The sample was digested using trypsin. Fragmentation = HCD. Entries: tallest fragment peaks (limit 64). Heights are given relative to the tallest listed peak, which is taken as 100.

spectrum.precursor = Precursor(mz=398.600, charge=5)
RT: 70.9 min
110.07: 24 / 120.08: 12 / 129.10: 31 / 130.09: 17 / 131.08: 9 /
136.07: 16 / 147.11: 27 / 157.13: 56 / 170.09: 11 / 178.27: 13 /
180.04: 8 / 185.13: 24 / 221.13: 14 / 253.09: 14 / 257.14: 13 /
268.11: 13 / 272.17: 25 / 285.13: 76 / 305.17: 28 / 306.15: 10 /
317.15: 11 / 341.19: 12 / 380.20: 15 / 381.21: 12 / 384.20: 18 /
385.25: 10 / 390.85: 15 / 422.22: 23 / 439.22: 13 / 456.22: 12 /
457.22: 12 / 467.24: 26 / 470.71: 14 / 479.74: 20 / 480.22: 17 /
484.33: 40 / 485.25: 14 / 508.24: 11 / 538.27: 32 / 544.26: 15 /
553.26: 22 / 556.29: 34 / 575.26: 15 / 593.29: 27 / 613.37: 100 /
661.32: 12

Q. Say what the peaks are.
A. 147.11 -> y1 | 341.19 -> y3 | 456.22 -> y4 | 593.29 -> y5 | 422.22 -> y7²⁺ | 479.74 -> y8²⁺ | 553.26 -> y9²⁺ | 285.13 -> b2 | 384.20 -> b3 | 485.25 -> b4 | 556.29 -> b5 | 129.10 -> y1-H2O | 130.09 -> y1-NH3 | 575.26 -> y5-H2O | 544.26 -> y9-H2O²⁺ | 467.24 -> b4-H2O | 538.27 -> b5-H2O | 257.14 -> a2 | 157.13 -> int AL-CO | 185.13 -> int AL | 253.09 -> int DH | 385.25 -> int VTAL | 110.07 -> H immonium | 120.08 -> F immonium

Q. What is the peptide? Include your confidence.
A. FHVTALGGTFDHIHDGHK - 99%

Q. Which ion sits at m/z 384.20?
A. The ion b3 accounts for m/z 384.20: the first 3 residues (FHV), charge 1+.

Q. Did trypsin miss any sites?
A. Zero missed sites.